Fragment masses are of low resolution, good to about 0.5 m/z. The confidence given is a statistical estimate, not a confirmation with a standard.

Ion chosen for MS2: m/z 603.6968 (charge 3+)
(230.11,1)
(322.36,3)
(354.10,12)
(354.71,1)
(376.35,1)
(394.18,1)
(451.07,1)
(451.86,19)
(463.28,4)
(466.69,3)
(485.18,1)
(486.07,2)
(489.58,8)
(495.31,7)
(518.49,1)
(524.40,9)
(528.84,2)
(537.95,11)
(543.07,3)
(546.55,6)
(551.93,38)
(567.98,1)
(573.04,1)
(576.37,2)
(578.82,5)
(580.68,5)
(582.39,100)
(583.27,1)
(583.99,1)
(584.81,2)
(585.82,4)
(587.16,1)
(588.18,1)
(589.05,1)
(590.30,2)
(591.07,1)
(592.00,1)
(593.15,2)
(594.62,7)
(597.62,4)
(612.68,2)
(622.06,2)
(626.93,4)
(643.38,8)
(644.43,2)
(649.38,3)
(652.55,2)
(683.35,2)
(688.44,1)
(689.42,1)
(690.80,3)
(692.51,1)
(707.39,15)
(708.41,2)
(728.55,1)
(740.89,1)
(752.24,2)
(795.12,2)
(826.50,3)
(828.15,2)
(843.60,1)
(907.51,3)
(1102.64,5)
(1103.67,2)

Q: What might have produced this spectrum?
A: [TMT6plex]-K[TMT6plex]SLDSIPM[Oxidation]SK[TMT6plex] (99%)

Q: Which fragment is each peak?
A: y4++ = 354.10, b4++ = 451.86, y2 = 463.28, b5++ = 495.31, b6++ = 551.93, y4 = 707.39, y4 iso1 = 708.41, y6 = 907.51, b6 = 1102.64, b6 iso1 = 1103.67

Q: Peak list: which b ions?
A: b4, b5 and b6.